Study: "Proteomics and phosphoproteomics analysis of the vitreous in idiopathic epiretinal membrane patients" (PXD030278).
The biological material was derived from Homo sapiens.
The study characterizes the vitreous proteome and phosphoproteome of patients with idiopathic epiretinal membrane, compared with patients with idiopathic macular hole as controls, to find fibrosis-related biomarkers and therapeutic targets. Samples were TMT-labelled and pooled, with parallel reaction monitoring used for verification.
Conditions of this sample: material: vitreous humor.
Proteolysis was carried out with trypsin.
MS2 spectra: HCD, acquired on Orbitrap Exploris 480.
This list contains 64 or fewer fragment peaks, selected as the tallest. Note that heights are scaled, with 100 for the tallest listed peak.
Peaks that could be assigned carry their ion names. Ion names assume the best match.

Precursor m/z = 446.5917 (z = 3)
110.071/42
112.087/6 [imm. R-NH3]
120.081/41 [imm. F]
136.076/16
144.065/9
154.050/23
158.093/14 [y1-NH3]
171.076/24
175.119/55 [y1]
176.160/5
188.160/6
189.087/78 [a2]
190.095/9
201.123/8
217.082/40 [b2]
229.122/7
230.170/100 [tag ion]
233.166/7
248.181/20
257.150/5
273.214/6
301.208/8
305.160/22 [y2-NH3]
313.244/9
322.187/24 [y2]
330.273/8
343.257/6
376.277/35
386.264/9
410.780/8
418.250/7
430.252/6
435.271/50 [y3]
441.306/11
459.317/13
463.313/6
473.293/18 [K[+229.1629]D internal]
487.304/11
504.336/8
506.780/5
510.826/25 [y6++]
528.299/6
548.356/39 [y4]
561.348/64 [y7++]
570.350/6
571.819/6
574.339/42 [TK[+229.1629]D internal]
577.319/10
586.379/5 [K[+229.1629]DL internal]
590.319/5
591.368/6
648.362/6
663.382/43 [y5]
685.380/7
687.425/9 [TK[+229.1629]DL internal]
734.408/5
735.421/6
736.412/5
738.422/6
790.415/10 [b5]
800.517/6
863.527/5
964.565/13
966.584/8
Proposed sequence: SETK[+229.1629]DLLFR (99%)
Elemental formula: C57[13C]4H101N14[15N]O18 | Calculated mass: 1336.7554 Da | Explained intensity: 61% | Backbone bonds with an ion: 7 of 8 | From protein: Serotransferrin (TF, P02787) | Protein positions: 643-651 | Stretches of unproven order: S1-E2